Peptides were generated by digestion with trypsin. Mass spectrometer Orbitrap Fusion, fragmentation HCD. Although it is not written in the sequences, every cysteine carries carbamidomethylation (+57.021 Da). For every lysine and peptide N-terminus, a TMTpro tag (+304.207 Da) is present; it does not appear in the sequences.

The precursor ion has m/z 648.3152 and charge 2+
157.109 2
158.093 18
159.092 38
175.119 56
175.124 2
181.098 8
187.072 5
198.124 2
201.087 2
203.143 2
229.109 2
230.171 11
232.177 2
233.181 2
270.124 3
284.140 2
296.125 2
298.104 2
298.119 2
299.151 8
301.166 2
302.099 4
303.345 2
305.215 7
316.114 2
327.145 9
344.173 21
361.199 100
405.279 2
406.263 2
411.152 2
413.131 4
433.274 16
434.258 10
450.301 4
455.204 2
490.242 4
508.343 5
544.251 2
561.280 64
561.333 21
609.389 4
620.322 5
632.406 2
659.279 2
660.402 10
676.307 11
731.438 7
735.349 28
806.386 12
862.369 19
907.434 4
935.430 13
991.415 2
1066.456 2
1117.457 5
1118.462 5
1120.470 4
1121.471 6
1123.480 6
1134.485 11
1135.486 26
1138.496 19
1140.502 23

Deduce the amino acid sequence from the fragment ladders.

The precursor at m/z 648.3152, charge 2+, has a neutral mass of 1294.616 Da.

y ladder from the C-terminus, baseline water + proton = 19.018:
y1 175.119: +156.101 = R
y2 361.199: +186.080 = W
y3 490.242: +129.043 = E
y4 561.280: +71.038 = A
y5 676.307: +115.027 = D
y 862.369: +186.062 = a mass that would fit W, or A + D, or E + G
Delta (MH+ - last y): 433.25 = E with the terminal +304.21

b ladder (N-terminus first), start = proton (1.007):
b1 434.258: +433.251 = E with the terminal +304.21
b 620.322: +186.064 = a mass that would fit W, or A + D, or E + G
b 735.349: +115.027 = D
b 806.386: +71.037 = A
b 935.430: +129.044 = E
From: last b ion; to: whole peptide (MH+ - H2O); difference: 342.18 = a mass that would fit R + W

Result: E[gap 186.064]DAEWR, incomplete where a mass is shown.

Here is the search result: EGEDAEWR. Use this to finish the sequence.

Gap 186.064 -> GE (186.064)
Whole peptide: calculated 1294.611 Da, measured 1294.616.

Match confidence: confident
What each peak is: 157.11 (y1-H2O), 158.09 (y1-NH3), 159.09 (imm(W)), 175.12 (y1), 187.07 (int. GE), 201.09 (int. AE), 298.10 (int. EDA-H2O), 302.10 (int. GED), 305.22 (tag ion), 316.11 (int. EDA), 344.17 (y2-NH3), 361.20 (y2), 406.26 (a1), 434.26 (b1), 490.24 (y3), 544.25 (y4-NH3), 561.28 (y4), 620.32 (b3), 659.28 (y5-NH3), 676.31 (y5), 735.35 (b4), 806.39 (b5), 862.37 (y7), 907.43 (a6), 935.43 (b6)